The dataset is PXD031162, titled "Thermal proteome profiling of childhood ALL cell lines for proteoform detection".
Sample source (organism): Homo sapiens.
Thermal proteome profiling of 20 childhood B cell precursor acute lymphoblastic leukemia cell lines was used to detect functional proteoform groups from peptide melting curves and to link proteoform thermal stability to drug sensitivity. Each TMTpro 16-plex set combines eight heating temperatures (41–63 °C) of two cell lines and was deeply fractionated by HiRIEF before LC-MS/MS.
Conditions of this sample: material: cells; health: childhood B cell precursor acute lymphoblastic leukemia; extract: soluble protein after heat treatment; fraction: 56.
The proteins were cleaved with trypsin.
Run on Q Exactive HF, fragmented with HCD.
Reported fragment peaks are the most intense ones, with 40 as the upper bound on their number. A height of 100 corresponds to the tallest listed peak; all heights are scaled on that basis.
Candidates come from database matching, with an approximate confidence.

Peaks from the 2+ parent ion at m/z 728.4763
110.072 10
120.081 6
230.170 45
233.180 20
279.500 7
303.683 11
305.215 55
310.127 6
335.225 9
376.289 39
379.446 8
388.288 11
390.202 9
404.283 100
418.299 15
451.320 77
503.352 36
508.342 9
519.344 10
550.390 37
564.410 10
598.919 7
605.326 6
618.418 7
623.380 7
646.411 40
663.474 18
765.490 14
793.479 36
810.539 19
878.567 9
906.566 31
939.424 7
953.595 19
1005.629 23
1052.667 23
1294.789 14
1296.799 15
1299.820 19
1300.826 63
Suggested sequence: (+304.21)-VVE(+14.02)FLVK(+304.21)
Certainty: very likely, 90%
Modifications: a TMTpro tag on the N-terminus, methylation on E3 and a TMTpro tag on K7; Molecular formula: C58[13C]14H120N10[15N]4O16; Error: +1.6 ppm; Share of listed intensity explained: 64%; Cleavages seen: 6 of 6; From protein: Cyclin-dependent kinase 4 inhibitor C (CDKN2C, P42773); Protein's organism: Homo sapiens; Precursor neutral mass: 1454.938 Da
Annotation: imm F 120.08, tag ion 305.22, a(1) 376.29, internal-VE(+14.02)F 390.20, b(1) 404.28, y(1) 451.32, b(2) 503.35, y(2) 550.39, a(3) 618.42, b(3) 646.41, y(3) 663.47, b(4) 793.48, y(4) 810.54, a(5) 878.57, b(5) 906.57, y(5) 953.60, b(6) 1005.63, y(6) 1052.67